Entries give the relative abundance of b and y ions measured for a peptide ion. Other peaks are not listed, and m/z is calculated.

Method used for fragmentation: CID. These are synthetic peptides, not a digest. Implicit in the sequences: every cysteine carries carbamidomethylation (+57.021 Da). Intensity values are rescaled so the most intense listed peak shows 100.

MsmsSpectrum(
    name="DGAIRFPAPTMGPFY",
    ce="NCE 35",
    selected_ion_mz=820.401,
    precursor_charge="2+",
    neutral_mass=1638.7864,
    ms2={244.093: (3, "b3"), 329.150: (8, "y2"), 357.177: (5, "b4"), 379.203: (1, "b7^2+"), 426.202: (23, "y3"), 463.248: (1, "b9^2+"), 483.224: (40, "y4"), 513.278: (38, "b5"), 579.292: (2, "b11^2+"), 614.264: (27, "y5"), 642.316: (6, "y11^2+"), 656.329: (9, "b13^2+"), 660.346: (57, "b6"), 698.858: (22, "y12^2+"), 729.864: (82, "b14^2+"), 734.376: (5, "y13^2+"), 757.399: (8, "b7"), 762.887: (6, "y14^2+"), 812.365: (100, "y7"), 828.436: (100, "b8"), 883.402: (5, "y8"), 925.489: (6, "b9"), 980.455: (53, "y9"), 1026.537: (38, "b10"), 1127.523: (41, "y10"), 1157.577: (78, "b11"), 1214.599: (40, "b12"), 1283.624: (31, "y11"), 1311.651: (1, "b13"), 1396.708: (3, "y12"), 1458.720: (1, "b14"), 1467.745: (1, "y13"), 1524.767: (1, "y14")}
)

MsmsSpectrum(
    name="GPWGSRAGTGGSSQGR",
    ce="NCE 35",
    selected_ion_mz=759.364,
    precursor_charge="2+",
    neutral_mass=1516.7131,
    ms2={232.140: (3, "y2"), 341.161: (10, "b3"), 360.199: (8, "y3"), 385.191: (1, "b8^2+"), 398.182: (7, "b4"), 403.691: (1, "y9^2+"), 439.210: (2, "y10^2+"), 447.231: (12, "y4"), 464.225: (2, "b10^2+"), 485.214: (5, "b5"), 517.260: (10, "y11^2+"), 534.263: (11, "y5"), 536.252: (8, "b12^2+"), 560.776: (7, "y12^2+"), 589.287: (28, "y13^2+"), 591.284: (15, "y6"), 641.315: (45, "b6"), 648.306: (29, "y7"), 672.308: (13, "b15^2+"), 682.327: (23, "y14^2+"), 712.353: (17, "b7"), 730.853: (22, "y15^2+"), 769.374: (7, "b8"), 806.375: (54, "y9"), 870.422: (16, "b9"), 877.412: (100, "y10"), 927.443: (11, "b10"), 984.465: (17, "b11"), 1033.513: (3, "y11"), 1071.497: (14, "b12"), 1120.545: (1, "y12"), 1158.529: (11, "b13"), 1177.567: (4, "y13"), 1286.587: (13, "b14"), 1343.609: (33, "b15"), 1363.646: (1, "y14")}
)

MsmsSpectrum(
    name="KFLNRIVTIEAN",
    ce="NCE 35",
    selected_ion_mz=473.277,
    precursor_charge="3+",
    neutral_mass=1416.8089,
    ms2={133.061: (1, "y1"), 195.131: (1, "b3^2+"), 204.098: (13, "y2"), 252.152: (1, "b4^2+"), 276.171: (1, "b2"), 330.203: (1, "b5^2+"), 333.140: (4, "y3"), 386.745: (1, "b6^2+"), 389.255: (1, "b3"), 436.279: (15, "b7^2+"), 446.225: (2, "y4"), 458.267: (2, "y8^2+"), 486.803: (5, "b8^2+"), 503.298: (1, "b4"), 515.288: (1, "y9^2+"), 543.345: (35, "b9^2+"), 547.272: (3, "y5"), 571.830: (1, "y10^2+"), 607.866: (100, "b10^2+"), 645.364: (4, "y11^2+"), 646.341: (1, "y6"), 659.399: (1, "b5"), 759.425: (1, "y7"), 772.483: (1, "b6"), 871.551: (1, "b7"), 972.599: (1, "b8"), 1029.569: (1, "y9")}
)

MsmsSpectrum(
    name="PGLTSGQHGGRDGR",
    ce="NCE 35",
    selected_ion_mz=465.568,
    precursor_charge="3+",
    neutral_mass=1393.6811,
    ms2={155.081: (10, "b2"), 174.087: (1, "y3^2+"), 175.119: (1, "y1"), 232.140: (24, "y2"), 252.138: (1, "y4^2+"), 268.166: (9, "b3"), 309.159: (2, "y6^2+"), 347.167: (1, "y3"), 369.213: (4, "b4"), 377.689: (3, "y7^2+"), 389.696: (2, "b8^2+"), 418.206: (2, "b9^2+"), 441.718: (2, "y8^2+"), 446.717: (8, "b10^2+"), 456.245: (8, "b5"), 470.229: (1, "y9^2+"), 503.268: (1, "y4"), 513.745: (45, "y10^2+"), 524.768: (1, "b11^2+"), 560.290: (2, "y5"), 564.269: (94, "y11^2+"), 582.281: (26, "b12^2+"), 610.792: (1, "b13^2+"), 617.311: (1, "y6"), 620.811: (54, "y12^2+"), 641.325: (3, "b7"), 649.321: (100, "y13^2+"), 754.370: (1, "y7"), 778.384: (1, "b8"), 835.406: (1, "b9"), 882.429: (1, "y8"), 892.427: (1, "b10"), 939.450: (1, "y9")}
)

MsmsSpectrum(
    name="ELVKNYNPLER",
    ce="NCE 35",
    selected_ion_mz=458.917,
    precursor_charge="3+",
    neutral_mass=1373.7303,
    ms2={152.584: (1, "y2^2+"), 175.119: (3, "y1"), 209.126: (1, "y3^2+"), 243.134: (2, "b2"), 257.653: (56, "y4^2+"), 304.162: (9, "y2"), 314.674: (10, "y5^2+"), 342.202: (2, "b3"), 374.205: (1, "b6^2+"), 396.206: (3, "y6^2+"), 417.246: (8, "y3"), 431.227: (6, "b7^2+"), 453.227: (2, "y7^2+"), 514.298: (100, "y4"), 517.275: (24, "y8^2+"), 536.295: (2, "b9^2+"), 566.809: (17, "y9^2+"), 584.340: (1, "b5"), 623.351: (1, "y10^2+"), 628.341: (8, "y5"), 747.404: (1, "b6"), 791.405: (1, "y6"), 861.446: (1, "b7"), 905.448: (1, "y7"), 1071.583: (1, "b9")}
)

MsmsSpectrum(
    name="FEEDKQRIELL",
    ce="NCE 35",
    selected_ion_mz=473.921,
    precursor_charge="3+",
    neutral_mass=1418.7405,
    ms2={245.186: (4, "y2"), 277.118: (12, "b2"), 325.145: (1, "b5^2+"), 374.229: (1, "y3"), 386.240: (1, "y6^2+"), 389.174: (1, "b6^2+"), 406.161: (2, "b3"), 450.287: (4, "y7^2+"), 467.225: (1, "b7^2+"), 487.313: (1, "y4"), 507.801: (4, "y8^2+"), 521.188: (2, "b4"), 523.767: (4, "b8^2+"), 572.322: (47, "y9^2+"), 588.288: (22, "b9^2+"), 636.843: (16, "y10^2+"), 643.414: (1, "y5"), 644.830: (100, "b10^2+"), 649.283: (1, "b5"), 771.472: (1, "y6"), 777.341: (1, "b6"), 899.567: (1, "y7"), 1014.594: (1, "y8"), 1046.526: (1, "b8"), 1143.637: (1, "y9"), 1175.569: (1, "b9")}
)

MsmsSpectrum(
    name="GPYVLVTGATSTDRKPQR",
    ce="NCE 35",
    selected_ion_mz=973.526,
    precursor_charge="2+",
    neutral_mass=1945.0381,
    ms2={303.178: (1, "y2"), 318.145: (6, "b3"), 400.230: (21, "y3"), 417.213: (11, "b4"), 528.325: (64, "y4"), 530.297: (22, "b5"), 580.313: (2, "y10^2+"), 608.823: (3, "y11^2+"), 629.366: (13, "b6"), 684.426: (100, "y5"), 708.881: (7, "y13^2+"), 709.867: (3, "b14^2+"), 730.413: (10, "b7"), 765.423: (9, "y14^2+"), 773.915: (5, "b15^2+"), 787.435: (9, "b8"), 799.453: (8, "y6"), 814.958: (8, "y15^2+"), 822.441: (4, "b16^2+"), 858.472: (14, "b9"), 896.489: (18, "y16^2+"), 900.501: (19, "y7"), 945.016: (17, "y17^2+"), 959.520: (11, "b10"), 987.533: (1, "y8"), 1046.552: (5, "b11"), 1088.581: (6, "y9"), 1159.618: (3, "y10"), 1216.639: (6, "y11"), 1262.626: (34, "b13"), 1317.687: (7, "y12"), 1416.755: (4, "y13"), 1418.727: (17, "b14"), 1529.839: (6, "y14"), 1546.822: (17, "b15"), 1628.908: (1, "y15"), 1643.875: (2, "b16"), 1771.934: (15, "b17"), 1791.971: (3, "y16")}
)

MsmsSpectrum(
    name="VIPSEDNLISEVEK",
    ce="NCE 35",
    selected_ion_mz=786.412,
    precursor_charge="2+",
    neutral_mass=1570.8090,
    ms2={213.160: (1, "b2"), 276.155: (1, "y2"), 310.213: (1, "b3"), 375.224: (1, "y3"), 397.245: (1, "b4"), 504.266: (1, "y4"), 526.287: (1, "b5"), 588.293: (1, "y10^2+"), 591.298: (2, "y5"), 631.809: (1, "y11^2+"), 641.314: (1, "b6"), 680.336: (100, "y12^2+"), 704.383: (1, "y6"), 736.878: (1, "y13^2+"), 755.357: (1, "b7"), 817.467: (1, "y7"), 868.441: (1, "b8"), 931.509: (1, "y8"), 981.525: (1, "b9"), 1046.536: (1, "y9"), 1068.557: (1, "b10"), 1175.579: (1, "y10"), 1197.600: (1, "b11"), 1262.611: (1, "y11"), 1296.668: (1, "b12"), 1359.664: (5, "y12"), 1425.711: (1, "b13")}
)

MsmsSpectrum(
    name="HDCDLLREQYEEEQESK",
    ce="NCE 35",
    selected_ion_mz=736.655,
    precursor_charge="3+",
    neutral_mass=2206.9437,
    ms2={207.066: (1, "b3^2+"), 234.145: (16, "y2"), 246.127: (1, "y4^2+"), 253.093: (26, "b2"), 321.121: (1, "b5^2+"), 363.187: (5, "y3"), 375.169: (1, "y6^2+"), 413.124: (3, "b3"), 455.714: (6, "b7^2+"), 491.246: (13, "y4"), 520.235: (6, "b8^2+"), 521.222: (3, "y8^2+"), 528.151: (36, "b4"), 584.264: (15, "b9^2+"), 585.251: (8, "y9^2+"), 620.289: (16, "y5"), 641.235: (9, "b5"), 665.796: (20, "b10^2+"), 727.823: (20, "y11^2+"), 730.317: (5, "b11^2+"), 749.331: (9, "y6"), 754.319: (9, "b6"), 784.365: (17, "y12^2+"), 794.838: (47, "b12^2+"), 840.907: (100, "y13^2+"), 859.360: (57, "b13^2+"), 878.374: (13, "y7"), 898.421: (28, "y14^2+"), 910.420: (5, "b7"), 923.389: (44, "b14^2+"), 1039.463: (6, "b8"), 1041.437: (23, "y8"), 1167.521: (7, "b9"), 1169.496: (4, "y9"), 1298.538: (4, "y10"), 1330.584: (4, "b10"), 1454.639: (1, "y11"), 1459.627: (3, "b11"), 1588.670: (1, "b12"), 1717.712: (1, "b13")}
)

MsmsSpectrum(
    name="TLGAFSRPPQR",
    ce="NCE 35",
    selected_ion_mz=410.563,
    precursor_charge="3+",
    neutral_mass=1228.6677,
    ms2={152.092: (1, "y2^2+"), 175.119: (1, "y1"), 215.139: (18, "b2"), 249.145: (1, "y4^2+"), 272.160: (1, "b3"), 327.196: (1, "y5^2+"), 343.198: (2, "b4"), 367.203: (1, "b7^2+"), 370.712: (4, "y6^2+"), 400.230: (1, "y3"), 415.730: (1, "b8^2+"), 444.246: (13, "y7^2+"), 479.764: (5, "y8^2+"), 490.266: (1, "b5"), 497.283: (1, "y4"), 508.275: (100, "y9^2+"), 528.285: (1, "b10^2+"), 564.817: (3, "y10^2+"), 577.298: (1, "b6"), 733.399: (1, "b7")}
)

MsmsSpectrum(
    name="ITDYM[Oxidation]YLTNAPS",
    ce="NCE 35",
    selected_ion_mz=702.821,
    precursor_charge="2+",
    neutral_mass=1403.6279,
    ms2={203.103: (20, "y2"), 215.139: (1, "b2"), 274.140: (9, "y3"), 330.166: (1, "b3"), 388.183: (8, "y4"), 489.230: (48, "y5"), 493.229: (2, "b4"), 602.314: (49, "y6"), 640.265: (17, "b5"), 765.378: (16, "y7"), 803.328: (31, "b6"), 912.413: (4, "y8"), 916.412: (74, "b7"), 1017.460: (14, "b8"), 1075.476: (1, "y9"), 1131.503: (14, "b9"), 1190.503: (1, "y10"), 1202.540: (100, "b10"), 1291.551: (1, "y11"), 1299.593: (1, "b11")}
)

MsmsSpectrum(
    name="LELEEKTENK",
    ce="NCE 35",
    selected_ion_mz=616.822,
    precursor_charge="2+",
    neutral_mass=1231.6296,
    ms2={243.134: (28, "b2"), 261.156: (16, "y2"), 310.174: (1, "y5^2+"), 356.218: (7, "b3"), 374.695: (2, "y6^2+"), 390.198: (2, "y3"), 422.227: (2, "b7^2+"), 439.217: (3, "y7^2+"), 485.261: (7, "b4"), 486.748: (4, "b8^2+"), 491.246: (18, "y4"), 495.759: (100, "y8^2+"), 543.769: (1, "b9^2+"), 560.280: (21, "y9^2+"), 619.341: (1, "y5"), 742.398: (4, "b6"), 748.384: (27, "y6"), 843.446: (6, "b7"), 877.426: (25, "y7"), 972.488: (32, "b8"), 990.510: (43, "y8"), 1086.531: (10, "b9"), 1119.553: (1, "y9")}
)

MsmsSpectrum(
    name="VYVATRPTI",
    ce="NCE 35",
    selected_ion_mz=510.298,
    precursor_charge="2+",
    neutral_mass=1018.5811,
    ms2={233.150: (1, "y2"), 263.139: (62, "b2"), 294.179: (1, "y5^2+"), 330.202: (25, "y3"), 345.700: (1, "b6^2+"), 362.207: (34, "b3"), 379.232: (12, "y7^2+"), 394.227: (1, "b7^2+"), 433.245: (16, "b4"), 444.751: (17, "b8^2+"), 460.764: (5, "y8^2+"), 486.303: (16, "y4"), 534.292: (6, "b5"), 587.351: (30, "y5"), 658.388: (69, "y6"), 690.393: (31, "b6"), 757.457: (100, "y7"), 787.446: (1, "b7"), 888.494: (3, "b8"), 920.520: (2, "y8")}
)

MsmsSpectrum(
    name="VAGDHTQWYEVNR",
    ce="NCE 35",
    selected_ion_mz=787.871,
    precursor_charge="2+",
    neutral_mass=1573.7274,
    ms2={228.134: (1, "b3"), 289.162: (8, "y2"), 343.161: (5, "b4"), 355.167: (6, "b7^2+"), 388.230: (26, "y3"), 448.206: (4, "b8^2+"), 480.220: (23, "b5"), 517.273: (50, "y4"), 529.738: (4, "b9^2+"), 548.265: (3, "y8^2+"), 581.268: (23, "b6"), 594.259: (7, "b10^2+"), 616.794: (91, "y9^2+"), 674.307: (36, "y10^2+"), 680.336: (70, "y5"), 700.815: (20, "b12^2+"), 702.818: (59, "y11^2+"), 709.326: (37, "b7"), 738.337: (46, "y12^2+"), 866.416: (100, "y6"), 895.406: (33, "b8"), 994.474: (73, "y7"), 1058.469: (29, "b9"), 1095.522: (88, "y8"), 1187.512: (34, "b10"), 1232.581: (23, "y9"), 1286.580: (25, "b11"), 1347.608: (1, "y10"), 1400.623: (13, "b12"), 1404.629: (8, "y11")}
)